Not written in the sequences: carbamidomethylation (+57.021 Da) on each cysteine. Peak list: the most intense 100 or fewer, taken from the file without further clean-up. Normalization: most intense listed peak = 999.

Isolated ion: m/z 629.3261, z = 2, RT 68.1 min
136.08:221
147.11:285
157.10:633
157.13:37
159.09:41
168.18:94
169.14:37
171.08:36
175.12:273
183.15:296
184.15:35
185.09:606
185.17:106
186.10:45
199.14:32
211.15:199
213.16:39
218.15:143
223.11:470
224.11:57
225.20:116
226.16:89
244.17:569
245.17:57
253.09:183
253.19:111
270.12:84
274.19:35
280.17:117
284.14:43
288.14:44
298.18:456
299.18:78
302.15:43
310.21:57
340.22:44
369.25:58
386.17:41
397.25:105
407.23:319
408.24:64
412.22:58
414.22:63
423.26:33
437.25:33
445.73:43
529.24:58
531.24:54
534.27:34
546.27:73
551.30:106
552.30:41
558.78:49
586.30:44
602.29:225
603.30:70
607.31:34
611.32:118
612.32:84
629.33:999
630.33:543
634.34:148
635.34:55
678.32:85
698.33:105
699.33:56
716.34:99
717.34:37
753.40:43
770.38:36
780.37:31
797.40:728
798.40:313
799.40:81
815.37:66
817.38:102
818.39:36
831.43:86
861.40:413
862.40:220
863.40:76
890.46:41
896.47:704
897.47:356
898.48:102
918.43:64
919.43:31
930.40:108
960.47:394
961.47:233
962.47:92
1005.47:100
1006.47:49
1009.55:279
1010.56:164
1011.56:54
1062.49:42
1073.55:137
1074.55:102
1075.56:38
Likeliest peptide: SPIVYM(ox)NYVR
ID confidence: good, 90%
Also possible: none close
PTMs: oxidation on M6
Bonds covered: 8 of 9
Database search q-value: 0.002
Termini: one end was not made by the enzyme
Stretches of unproven order: S1-P2
What each peak is:
ion	m/z
imm. Y	136.08
a2	157.10
y1	175.12
b2	185.09
b2 M+1	186.10
y2	274.19
b3-H2O	280.17
b3	298.18
b3 M+1	299.18
internal PIV	310.21
a4	369.25
b4	397.25
y3	437.25
y4-NH3	534.27
y4	551.30
y4 M+1	552.30
y5-CH4SO	634.34
y5-CH4SO M+1	635.34
y5	698.33
y5 M+1	699.33
y6-CH4SO	797.40
y6-CH4SO M+1	798.40
y6-CH4SO M+2	799.40
y6	861.40
y6 M+1	862.40
y6 M+2	863.40
y7-CH4SO	896.47
y7-CH4SO M+1	897.47
y7-CH4SO M+2	898.48
y7	960.47
y7 M+1	961.47
y7 M+2	962.47
y8-CH4SO	1009.55
y8-CH4SO M+1	1010.56
y8-CH4SO M+2	1011.56
y8	1073.55
y8 M+1	1074.55
y8 M+2	1075.56

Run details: The sample under study is from Bombyx mori. Conditions of this sample: material: whole animal; time: egg, freshly laid (white); stage: egg. Protein digestion was performed with trypsin. Which instrument and fragmentation? Orbitrap Exploris 480 and HCD.